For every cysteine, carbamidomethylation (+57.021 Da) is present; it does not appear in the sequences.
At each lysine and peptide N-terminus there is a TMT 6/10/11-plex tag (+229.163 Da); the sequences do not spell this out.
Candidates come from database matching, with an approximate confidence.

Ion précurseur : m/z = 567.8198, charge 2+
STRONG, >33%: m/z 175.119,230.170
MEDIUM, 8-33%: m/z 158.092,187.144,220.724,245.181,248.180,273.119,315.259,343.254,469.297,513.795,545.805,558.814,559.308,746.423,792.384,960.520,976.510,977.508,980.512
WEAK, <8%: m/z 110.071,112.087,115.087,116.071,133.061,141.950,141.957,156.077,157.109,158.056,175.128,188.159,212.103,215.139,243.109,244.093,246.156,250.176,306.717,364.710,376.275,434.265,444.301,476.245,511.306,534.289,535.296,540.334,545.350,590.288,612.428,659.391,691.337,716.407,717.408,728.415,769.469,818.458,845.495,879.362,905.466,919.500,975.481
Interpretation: ITTNSVDR
How sure: 99%
Mods: only the fixed ones
Calculated mass: 1133.6243 Da
Error: +0.6 ppm
Share of listed intensity explained: 56%
Backbone bonds with an ion: 7 of 7
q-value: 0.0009
Protein match: Transporter (DQK91_07560, A0A6P1ZIP5)
Location: 39-46
Precursor neutral mass: 1133.625 Da
Cleavage: one end was not made by the enzyme
Stretches of unproven order: none
What each peak is:
- y1, 175.12
- y4, 476.25
- y5, 590.29
- y6, 691.34
- y7, 792.38
- b1, 343.25
- b2, 444.30
- b3, 545.35
- b4, 659.39
- b5, 746.42
- b6, 845.50
- b7, 960.52
- y1-H2O, 157.11
- y1-NH3, 158.09
- y2-NH3, 273.12
- b5-H2O, 728.42
- a1, 315.26
- precursor-H2O++, 558.81
- precursor-NH3++, 559.31
- immonium R-NH3, 112.09
- intact tag, 230.17

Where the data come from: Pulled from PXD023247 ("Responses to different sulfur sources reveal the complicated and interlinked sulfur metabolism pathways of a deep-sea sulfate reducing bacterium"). Sample source (organism): Oceanidesulfovibrio marinus. Conditions of this sample: run type: fraction series; strain: CS1; material: cells. The digesting enzyme was trypsin. Peptides were fragmented with HCD and the spectra were recorded on Q Exactive Plus.